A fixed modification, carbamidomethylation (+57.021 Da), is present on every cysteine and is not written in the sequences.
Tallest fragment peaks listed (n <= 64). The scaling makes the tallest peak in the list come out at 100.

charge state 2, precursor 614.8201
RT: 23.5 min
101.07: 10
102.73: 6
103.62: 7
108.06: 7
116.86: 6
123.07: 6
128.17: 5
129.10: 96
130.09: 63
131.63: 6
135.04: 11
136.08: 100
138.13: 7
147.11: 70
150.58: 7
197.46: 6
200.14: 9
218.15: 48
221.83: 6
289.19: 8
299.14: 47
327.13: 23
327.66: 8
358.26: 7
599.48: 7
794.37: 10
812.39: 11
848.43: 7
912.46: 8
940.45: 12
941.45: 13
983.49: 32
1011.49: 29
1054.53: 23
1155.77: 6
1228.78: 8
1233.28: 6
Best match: YYLRESQAAK [99%]
Modifications: none | Theoretical neutral mass: 1227.6248 Da | Mass error: +0.7 ppm | Cleavages seen: 5 of 9 | Measured neutral mass: 1227.626 Da | Residues whose order the peaks leave open: L3-S6
Peak annotations: imm(Q) (101.07), y1-H2O (129.10), y1-NH3 (130.09), imm(Y) (136.08), y1 (147.11), y2-H2O (200.14), y2 (218.15), y3 (289.19), a2 (299.14), b2 (327.13), b6 (812.39), a7 (912.46), b7 (940.45), b7 M+1 (941.45), a8 (983.49), b8 (1011.49)

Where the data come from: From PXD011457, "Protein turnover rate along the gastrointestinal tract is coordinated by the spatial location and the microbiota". Sample origin: Mus musculus. Sample details: fraction: SAX fraction pH 11. Proteolytic enzyme: trypsin. The fragments were produced by HCD.